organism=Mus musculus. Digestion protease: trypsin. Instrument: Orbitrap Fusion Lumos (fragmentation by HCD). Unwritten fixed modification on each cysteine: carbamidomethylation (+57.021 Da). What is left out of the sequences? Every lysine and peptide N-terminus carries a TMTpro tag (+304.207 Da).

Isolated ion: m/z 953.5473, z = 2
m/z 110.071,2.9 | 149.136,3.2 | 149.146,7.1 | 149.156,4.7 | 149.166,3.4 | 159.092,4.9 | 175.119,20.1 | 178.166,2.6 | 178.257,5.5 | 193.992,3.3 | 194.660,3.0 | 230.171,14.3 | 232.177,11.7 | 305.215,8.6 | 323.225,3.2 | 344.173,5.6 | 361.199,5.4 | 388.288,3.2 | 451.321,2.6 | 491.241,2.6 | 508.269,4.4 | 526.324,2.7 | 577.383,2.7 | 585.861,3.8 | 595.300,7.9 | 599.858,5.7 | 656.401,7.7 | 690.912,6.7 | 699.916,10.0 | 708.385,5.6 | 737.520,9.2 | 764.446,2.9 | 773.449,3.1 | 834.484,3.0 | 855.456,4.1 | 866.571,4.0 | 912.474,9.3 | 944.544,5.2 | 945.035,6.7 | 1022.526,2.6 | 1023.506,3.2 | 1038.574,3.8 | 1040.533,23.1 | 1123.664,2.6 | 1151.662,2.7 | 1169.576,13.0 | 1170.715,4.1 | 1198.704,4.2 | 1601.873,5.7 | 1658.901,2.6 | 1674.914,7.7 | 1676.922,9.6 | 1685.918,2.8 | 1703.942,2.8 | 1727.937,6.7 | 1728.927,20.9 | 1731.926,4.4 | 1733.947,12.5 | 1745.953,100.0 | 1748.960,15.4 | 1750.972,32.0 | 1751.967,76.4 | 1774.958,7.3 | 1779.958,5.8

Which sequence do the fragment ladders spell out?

Neutral mass 1905.080 Da (precursor m/z 953.5473, 2+).

From a start of water plus a proton (19.018), the y ions read from the C-terminal end:
y1 175.119: +156.101 = R
y2 361.199: +186.080 = W
y3 508.269: +147.070 = F
y4 595.300: +87.031 = S
y5 708.385: +113.085 = L/I
y6 855.456: +147.071 = F
y7 912.474: +57.018 = G
y8 1040.533: +128.059 = Q
y9 1169.576: +129.043 = E
MH+ minus the last y ion: 736.51 = K(+304.21) with the terminal +304.21

Stepping through the b ions from the N-terminus, beginning from a proton (1.007):
b1 737.520: +736.513 = K(+304.21) with the terminal +304.21
b? 1198.704: +461.184 = a gap, left open

The peptide comes out as KEQGFLSFWR, calculated mass 1905.076 Da. The steps do not tell L from I, so the letters chosen there are not shown by the ladders.

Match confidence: high, 99%
Matched peaks:
ion	m/z
y(1)	175.119
y(2)	361.199
y(3)	508.269
y(4)	595.300
y(5)	708.385
y(6)	855.456
y(7)	912.474
y(8)	1040.533
y(9)	1169.576
b(1)	737.520
b(5)	1198.704
b(5)^2	599.858
b(6)^2	656.401
b(7)^2	699.916
b(8)^2	773.449
y(2)-NH3	344.173
y(3)-NH3	491.241
y(8)-H2O	1022.526
y(8)-NH3	1023.506
b(7)-H2O^2	690.912
b(8)-H2O^2	764.446
a(5)	1170.715
precursor-H2O^2	944.544
precursor-NH3^2	945.035
imm W	159.092
cleaved tag	305.215